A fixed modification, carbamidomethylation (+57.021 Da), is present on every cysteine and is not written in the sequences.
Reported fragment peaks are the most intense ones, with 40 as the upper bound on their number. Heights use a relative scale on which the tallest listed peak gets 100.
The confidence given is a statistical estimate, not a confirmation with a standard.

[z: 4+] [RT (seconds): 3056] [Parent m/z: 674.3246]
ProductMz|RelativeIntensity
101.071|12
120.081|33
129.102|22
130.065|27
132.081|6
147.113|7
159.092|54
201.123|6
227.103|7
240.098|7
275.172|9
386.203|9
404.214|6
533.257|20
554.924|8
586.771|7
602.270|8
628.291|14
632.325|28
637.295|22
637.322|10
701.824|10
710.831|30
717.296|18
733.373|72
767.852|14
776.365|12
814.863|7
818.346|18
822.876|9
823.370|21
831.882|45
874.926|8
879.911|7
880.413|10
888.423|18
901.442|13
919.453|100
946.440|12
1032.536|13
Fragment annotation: 147.113 -> y1, 275.172 -> y2, 404.214 -> y3, 533.257 -> y4, 632.325 -> y5, 733.373 -> y6, 919.453 -> y7, 1032.536 -> y8, 874.926 -> y14²⁺, 602.270 -> b5, 717.296 -> b6, 818.346 -> b7, 946.440 -> b8, 586.771 -> b10²⁺, 637.295 -> b11²⁺, 710.831 -> b12²⁺, 767.852 -> b13²⁺, 831.882 -> b14²⁺, 554.924 -> b14³⁺, 888.423 -> b15²⁺, 129.102 -> y1-H2O, 386.203 -> y3-H2O, 901.442 -> y7-H2O, 628.291 -> b11-H2O²⁺, 701.824 -> b12-H2O²⁺, 822.876 -> b14-H2O²⁺, 823.370 -> b14-NH3²⁺, 879.911 -> b15-NH3²⁺, 201.123 -> internal-TV, 227.103 -> internal-PE, 101.071 -> immonium Q, 120.081 -> immonium F, 159.092 -> immonium W, 880.413 -> b15-NH3²⁺ isotope
Candidates: {"GRLCDDTKPETFNQLWTVEEQK": "99%"}
Formula: C116H180N32O40S
Protein: ZZ-type zinc finger-containing protein 3 (ZZZ3, Q8IYH5)
Location: 640-661

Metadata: The biological material was derived from Homo sapiens. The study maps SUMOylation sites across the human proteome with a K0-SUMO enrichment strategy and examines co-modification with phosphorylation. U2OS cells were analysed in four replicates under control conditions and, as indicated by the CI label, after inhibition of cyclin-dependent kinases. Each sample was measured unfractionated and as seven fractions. The sample: strain: U2OS; material: cells; extract: SUMO-modified peptides enriched; method: Q Exactive HF, fractionated; fraction: fraction 3. Peptides were produced with trypsin as the protease. For these spectra the fragmentation method was HCD.